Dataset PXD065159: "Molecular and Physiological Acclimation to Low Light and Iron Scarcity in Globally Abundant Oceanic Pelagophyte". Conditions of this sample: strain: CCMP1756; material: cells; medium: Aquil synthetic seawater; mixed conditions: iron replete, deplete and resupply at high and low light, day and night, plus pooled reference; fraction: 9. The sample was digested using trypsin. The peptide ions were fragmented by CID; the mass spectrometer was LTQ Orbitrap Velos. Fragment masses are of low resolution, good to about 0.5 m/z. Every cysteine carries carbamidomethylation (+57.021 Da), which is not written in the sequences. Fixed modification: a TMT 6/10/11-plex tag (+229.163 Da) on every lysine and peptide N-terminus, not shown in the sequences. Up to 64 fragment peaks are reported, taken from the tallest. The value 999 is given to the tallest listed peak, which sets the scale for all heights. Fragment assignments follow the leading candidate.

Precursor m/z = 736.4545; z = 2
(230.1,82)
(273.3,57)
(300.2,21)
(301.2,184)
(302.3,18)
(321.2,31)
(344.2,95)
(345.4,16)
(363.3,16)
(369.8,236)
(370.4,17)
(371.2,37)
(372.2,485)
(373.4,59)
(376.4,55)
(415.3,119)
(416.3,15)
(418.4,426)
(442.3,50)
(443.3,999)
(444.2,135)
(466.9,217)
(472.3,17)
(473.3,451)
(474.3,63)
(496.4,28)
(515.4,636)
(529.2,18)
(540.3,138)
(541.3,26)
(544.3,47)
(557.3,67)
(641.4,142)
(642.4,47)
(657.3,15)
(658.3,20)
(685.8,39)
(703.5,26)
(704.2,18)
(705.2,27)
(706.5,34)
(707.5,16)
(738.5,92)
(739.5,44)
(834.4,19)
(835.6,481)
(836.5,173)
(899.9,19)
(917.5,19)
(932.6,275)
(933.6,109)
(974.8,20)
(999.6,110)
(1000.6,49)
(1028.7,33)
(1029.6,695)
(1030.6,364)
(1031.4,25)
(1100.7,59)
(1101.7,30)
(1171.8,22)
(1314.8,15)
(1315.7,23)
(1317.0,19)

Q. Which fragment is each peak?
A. 376.4: y1 +K, 473.3: y2 +P, 544.3: y3 +A, 641.4: y4 +P, 738.5: y5 +P, 369.8: y5²⁺, 835.6: y6 +P, 418.4: y6²⁺, 932.6: y7 +P, 466.9: y7²⁺, 1029.6: y8 +P, 515.4: y8²⁺, 1100.7: y9 +A, 1171.8: y10 +A, 301.2: b1 +A, 372.2: b2 +A, 443.3: b3 +A, 540.3: b4 +P, 999.6: b9, 273.3: a1, 344.2: a2, 415.3: a3, 706.5: a6, 373.4: b2 isotope, 444.2: b3 isotope, 474.3: y2 isotope, 541.3: b4 isotope, 642.4: y4 isotope, 739.5: y5 isotope, 836.5: y6 isotope, 933.6: y7 isotope, 1000.6: b9 isotope, 1030.6: y8 isotope, 1101.7: y9 isotope

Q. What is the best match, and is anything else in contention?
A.
1) AAAPPPPPAPK [confident, 99%]

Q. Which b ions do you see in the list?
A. b1, b2, b3, b4 and b9.

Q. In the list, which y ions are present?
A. y1, y2, y3, y4, y5, y6, y7, y8, y9 and y10.

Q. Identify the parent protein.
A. Uncharacterized protein (PECAL_6P14640, A0A8J2T212), residues 313 to 323.

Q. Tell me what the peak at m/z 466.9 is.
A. Assignment for m/z 466.9: y7²⁺, i.e. the last 7 residues (PPPPAPK), charge 2+.